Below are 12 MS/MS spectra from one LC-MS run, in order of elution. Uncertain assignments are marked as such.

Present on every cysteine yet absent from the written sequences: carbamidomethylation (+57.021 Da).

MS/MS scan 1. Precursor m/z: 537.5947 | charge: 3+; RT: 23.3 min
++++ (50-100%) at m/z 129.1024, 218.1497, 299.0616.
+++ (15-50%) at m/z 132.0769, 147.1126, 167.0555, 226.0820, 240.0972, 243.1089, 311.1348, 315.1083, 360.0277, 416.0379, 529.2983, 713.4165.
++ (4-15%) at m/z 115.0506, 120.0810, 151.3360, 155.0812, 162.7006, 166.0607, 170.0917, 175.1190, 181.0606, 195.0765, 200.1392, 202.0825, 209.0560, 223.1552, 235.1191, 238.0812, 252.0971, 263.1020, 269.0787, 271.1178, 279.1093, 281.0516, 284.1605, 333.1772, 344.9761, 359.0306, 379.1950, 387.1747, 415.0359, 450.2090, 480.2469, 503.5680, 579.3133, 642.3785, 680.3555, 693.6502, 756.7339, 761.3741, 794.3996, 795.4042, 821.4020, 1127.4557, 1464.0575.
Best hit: no reliable match

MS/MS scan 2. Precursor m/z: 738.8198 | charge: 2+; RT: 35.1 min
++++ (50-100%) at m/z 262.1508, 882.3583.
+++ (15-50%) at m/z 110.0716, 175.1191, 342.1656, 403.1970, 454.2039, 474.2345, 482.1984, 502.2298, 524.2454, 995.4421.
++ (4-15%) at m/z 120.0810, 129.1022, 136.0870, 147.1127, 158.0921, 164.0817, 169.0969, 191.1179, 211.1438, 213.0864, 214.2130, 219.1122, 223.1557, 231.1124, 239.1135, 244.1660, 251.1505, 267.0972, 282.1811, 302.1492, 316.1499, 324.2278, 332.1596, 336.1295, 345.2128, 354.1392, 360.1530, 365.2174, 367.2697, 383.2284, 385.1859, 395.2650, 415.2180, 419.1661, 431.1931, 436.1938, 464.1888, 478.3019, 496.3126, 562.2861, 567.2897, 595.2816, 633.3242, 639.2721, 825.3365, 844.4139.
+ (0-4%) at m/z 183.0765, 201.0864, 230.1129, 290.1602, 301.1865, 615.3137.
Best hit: no peptide assigned

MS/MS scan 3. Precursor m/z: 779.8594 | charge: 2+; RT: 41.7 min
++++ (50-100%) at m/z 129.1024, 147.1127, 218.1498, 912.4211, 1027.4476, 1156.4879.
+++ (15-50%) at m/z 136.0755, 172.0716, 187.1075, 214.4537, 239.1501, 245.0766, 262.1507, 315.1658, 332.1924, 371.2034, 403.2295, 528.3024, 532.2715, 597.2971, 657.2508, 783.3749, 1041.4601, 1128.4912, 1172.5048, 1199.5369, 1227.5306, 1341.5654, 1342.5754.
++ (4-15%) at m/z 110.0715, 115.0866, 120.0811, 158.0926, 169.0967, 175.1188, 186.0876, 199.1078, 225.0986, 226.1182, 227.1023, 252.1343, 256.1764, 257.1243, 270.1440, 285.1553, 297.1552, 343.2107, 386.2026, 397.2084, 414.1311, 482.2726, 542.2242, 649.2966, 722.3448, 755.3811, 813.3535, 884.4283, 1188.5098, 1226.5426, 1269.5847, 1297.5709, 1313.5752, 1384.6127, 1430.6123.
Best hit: no peptide assigned

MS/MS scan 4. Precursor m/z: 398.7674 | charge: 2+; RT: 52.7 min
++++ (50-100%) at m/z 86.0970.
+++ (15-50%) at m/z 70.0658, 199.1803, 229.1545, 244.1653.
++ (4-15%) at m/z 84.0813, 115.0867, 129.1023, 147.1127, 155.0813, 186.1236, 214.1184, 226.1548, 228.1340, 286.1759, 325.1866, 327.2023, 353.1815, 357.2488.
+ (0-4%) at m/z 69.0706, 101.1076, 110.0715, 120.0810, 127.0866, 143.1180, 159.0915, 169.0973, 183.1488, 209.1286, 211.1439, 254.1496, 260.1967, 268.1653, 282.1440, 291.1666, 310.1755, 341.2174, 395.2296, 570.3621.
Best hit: LNLVPIK (prob. 35%)
Fragment annotation: 86.0970 imm L/I | 70.0658 imm P | 147.1127 y1 | 129.1023 y1-H2O | 327.2023 int NLV | 228.1340 b2 | 84.0813 imm K-NH3 | 357.2488 y3 | 183.1488 int PI-CO | 260.1967 y2 | 101.1076 imm K | 341.2174 b3 | 211.1439 int PI

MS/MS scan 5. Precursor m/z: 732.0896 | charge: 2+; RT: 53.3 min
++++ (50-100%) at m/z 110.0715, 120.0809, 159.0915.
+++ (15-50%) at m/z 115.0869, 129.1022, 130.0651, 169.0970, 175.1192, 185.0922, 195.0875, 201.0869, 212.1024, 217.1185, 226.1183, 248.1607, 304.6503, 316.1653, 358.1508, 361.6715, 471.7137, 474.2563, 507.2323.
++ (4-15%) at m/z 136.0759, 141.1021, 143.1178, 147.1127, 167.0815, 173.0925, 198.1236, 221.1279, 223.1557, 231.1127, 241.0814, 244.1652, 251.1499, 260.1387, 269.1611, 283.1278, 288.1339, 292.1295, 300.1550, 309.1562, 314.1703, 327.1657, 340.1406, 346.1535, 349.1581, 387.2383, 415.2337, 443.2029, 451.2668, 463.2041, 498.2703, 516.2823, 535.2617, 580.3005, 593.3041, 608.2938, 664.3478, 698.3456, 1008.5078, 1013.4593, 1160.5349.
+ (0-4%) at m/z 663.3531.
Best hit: unknown

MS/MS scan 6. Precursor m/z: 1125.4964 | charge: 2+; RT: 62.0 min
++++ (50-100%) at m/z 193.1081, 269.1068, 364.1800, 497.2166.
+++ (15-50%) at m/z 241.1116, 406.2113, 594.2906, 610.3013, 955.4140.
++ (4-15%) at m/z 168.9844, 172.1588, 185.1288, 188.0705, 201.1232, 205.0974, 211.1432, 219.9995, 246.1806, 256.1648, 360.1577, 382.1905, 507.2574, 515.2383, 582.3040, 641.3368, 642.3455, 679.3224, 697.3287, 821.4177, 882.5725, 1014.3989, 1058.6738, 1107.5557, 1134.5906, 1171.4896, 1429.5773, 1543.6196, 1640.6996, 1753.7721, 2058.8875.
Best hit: unidentified

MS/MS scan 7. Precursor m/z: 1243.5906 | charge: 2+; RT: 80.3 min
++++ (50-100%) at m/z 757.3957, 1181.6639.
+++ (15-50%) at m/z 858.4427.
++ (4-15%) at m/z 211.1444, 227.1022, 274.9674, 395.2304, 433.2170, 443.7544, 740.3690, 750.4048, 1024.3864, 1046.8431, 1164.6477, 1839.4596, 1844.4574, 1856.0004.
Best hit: NDGNTSASDTDNIPLLTPINSGNR (prob. 60%)
Fragment annotation: 1181.6639 y11 | 757.3957 y7 | 858.4427 y8 | 740.3690 y7-NH3 | 1164.6477 y11-NH3 | 433.2170 y4 | 211.1444 int IP

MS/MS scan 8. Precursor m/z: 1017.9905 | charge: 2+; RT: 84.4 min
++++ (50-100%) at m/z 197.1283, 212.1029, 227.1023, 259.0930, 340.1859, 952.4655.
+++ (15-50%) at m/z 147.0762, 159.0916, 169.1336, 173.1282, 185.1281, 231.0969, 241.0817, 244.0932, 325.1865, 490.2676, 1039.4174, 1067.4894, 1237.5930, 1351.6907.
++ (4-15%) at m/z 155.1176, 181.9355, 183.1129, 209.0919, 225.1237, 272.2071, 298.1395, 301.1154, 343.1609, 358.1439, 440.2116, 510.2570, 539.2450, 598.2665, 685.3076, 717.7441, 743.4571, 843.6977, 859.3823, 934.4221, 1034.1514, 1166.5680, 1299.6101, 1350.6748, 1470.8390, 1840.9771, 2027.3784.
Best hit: TEDPELIAVDGGAGMYQLR (prob. 90%)
Elemental formula: C87H139N23O31S
Theoretical neutral mass: 2033.9728 Da
Explained intensity: 29%
Bond coverage: 6 of 18
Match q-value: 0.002
Source protein: 3',5'-cyclic-nucleotide phosphodiesterase 1 (PDE1, P22434)
Stretches of unproven order: T1-E2, D3-L6, G11-R19
Fragment annotation: 952.4655 y9 | 340.1859 int PEL | 231.0969 b2 | 1237.5930 y12 | 1067.4894 y10 | 1350.6748 y13 | 1166.5680 y11 | 343.1609 int AVDG | 685.3076 b6 | 301.1154 int DGGA

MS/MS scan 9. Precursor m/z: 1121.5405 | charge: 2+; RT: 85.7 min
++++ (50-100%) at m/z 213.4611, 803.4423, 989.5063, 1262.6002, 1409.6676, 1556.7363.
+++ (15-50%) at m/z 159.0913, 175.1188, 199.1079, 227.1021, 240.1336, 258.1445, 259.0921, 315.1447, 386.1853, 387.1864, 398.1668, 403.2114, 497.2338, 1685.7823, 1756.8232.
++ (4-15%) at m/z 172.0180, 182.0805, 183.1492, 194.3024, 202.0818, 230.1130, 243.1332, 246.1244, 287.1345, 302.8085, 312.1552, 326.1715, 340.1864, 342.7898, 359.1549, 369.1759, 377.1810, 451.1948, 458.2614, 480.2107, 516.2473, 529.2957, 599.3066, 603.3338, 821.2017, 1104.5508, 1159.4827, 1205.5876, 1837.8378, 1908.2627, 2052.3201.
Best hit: none found

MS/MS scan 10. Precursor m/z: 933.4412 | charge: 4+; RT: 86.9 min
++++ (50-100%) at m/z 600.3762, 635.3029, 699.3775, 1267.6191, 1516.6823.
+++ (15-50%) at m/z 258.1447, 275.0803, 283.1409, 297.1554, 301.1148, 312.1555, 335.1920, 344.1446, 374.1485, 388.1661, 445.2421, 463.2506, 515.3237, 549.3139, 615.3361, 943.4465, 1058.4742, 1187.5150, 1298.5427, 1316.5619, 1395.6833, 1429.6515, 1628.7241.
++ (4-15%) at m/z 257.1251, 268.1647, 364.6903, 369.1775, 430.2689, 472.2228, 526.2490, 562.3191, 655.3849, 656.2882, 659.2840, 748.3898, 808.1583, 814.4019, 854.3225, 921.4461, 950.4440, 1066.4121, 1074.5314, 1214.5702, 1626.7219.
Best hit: unidentified

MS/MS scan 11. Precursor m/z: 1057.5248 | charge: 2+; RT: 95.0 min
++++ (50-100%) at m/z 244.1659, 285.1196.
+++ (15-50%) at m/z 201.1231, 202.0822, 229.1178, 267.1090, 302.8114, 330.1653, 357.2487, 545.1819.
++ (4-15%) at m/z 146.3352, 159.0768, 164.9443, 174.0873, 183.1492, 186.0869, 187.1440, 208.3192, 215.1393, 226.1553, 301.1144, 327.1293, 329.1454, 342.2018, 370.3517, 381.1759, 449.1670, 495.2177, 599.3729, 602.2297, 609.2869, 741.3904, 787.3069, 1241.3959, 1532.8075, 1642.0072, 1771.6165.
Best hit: unknown

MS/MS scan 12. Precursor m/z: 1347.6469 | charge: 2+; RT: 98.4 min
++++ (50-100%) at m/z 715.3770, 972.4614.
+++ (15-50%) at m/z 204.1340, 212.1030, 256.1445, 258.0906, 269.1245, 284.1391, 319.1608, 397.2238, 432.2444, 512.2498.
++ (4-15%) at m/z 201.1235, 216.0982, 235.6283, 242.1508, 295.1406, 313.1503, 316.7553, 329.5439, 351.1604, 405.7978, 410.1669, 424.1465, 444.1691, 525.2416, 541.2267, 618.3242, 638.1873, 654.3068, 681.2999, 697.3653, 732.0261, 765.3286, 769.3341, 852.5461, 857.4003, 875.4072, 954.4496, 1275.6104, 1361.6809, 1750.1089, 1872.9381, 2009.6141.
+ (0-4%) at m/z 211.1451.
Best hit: unassigned

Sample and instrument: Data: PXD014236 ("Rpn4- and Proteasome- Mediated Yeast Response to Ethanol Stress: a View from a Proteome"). Sample from Saccharomyces cerevisiae. Sample details: medium: YPD. Enzyme: trypsin. MS used: Q Exactive HF.